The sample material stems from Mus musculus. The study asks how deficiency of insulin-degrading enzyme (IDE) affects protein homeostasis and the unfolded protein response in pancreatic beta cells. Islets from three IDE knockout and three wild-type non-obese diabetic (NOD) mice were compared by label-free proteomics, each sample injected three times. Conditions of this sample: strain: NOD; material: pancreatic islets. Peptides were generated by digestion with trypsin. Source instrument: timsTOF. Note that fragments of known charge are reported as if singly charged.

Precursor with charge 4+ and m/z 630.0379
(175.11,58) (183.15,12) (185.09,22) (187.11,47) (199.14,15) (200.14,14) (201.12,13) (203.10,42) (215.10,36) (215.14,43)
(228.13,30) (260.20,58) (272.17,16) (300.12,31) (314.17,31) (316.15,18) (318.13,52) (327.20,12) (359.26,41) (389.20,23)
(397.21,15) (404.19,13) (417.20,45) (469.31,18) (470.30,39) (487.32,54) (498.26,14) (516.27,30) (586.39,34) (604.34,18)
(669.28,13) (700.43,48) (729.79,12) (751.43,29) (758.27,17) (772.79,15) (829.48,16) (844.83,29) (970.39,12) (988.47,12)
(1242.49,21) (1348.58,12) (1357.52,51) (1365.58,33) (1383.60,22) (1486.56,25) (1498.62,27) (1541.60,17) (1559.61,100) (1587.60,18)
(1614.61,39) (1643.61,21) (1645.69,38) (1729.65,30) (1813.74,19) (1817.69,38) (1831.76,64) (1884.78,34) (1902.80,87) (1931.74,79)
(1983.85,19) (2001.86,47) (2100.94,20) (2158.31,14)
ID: TTDVVVAGEFDQGSDEENVQVLK and a calcium ion in place of two protons (+37.947 Da), position not fixed by the fragments
ID confidence: fairly high, 90%
Source protein: Chymotrypsinogen B (Ctrb1, Q9CR35)
Protein positions: 80-102
Fragment matches:
(175.11,58) [a2] (183.15,12) [?] (185.09,22) [b2-H2O] (187.11,47) [internal-DV-CO] (199.14,15) [internal-VV] (200.14,14) [internal-VQ-CO] (201.12,13) [?] (203.10,42) [b2] (215.10,36) [internal-DV] (215.14,43) [?]
(228.13,30) [internal-VQ] (260.20,58) [y2] (272.17,16) [?] (300.12,31) [b3-H2O] (314.17,31) [internal-DVV] (316.15,18) [internal-TDV] (318.13,52) [b3] (327.20,12) [internal-VQV] (359.26,41) [y3] (389.20,23) [a4]
(397.21,15) [?] (404.19,13) [?] (417.20,45) [b4] (469.31,18) [y4-H2O] (470.30,39) [y4-NH3] (487.32,54) [y4] (498.26,14) [b5-H2O] (516.27,30) [b5] (586.39,34) [y5] (604.34,18) [?]
(669.28,13) [?] (700.43,48) [y6] (729.79,12) [?] (751.43,29) [?] (758.27,17) [?] (772.79,15) [?] (829.48,16) [y7] (844.83,29) [?] (970.39,12) [?] (988.47,12) [?]
(1242.49,21) [?] (1348.58,12) [?] (1357.52,51) [?] (1365.58,33) [?] (1383.60,22) [?] (1486.56,25) [?] (1498.62,27) [y13] (1541.60,17) [b15-H2O] (1559.61,100) [b15] (1587.60,18) [?]
(1614.61,39) [?] (1643.61,21) [?] (1645.69,38) [y14] (1729.65,30) [?] (1813.74,19) [?] (1817.69,38) [b17] (1831.76,64) [y16] (1884.78,34) [y17-H2O] (1902.80,87) [y17] (1931.74,79) [b18]
(1983.85,19) [y18-H2O] (2001.86,47) [y18] (2100.94,20) [y19] (2158.31,14) [?]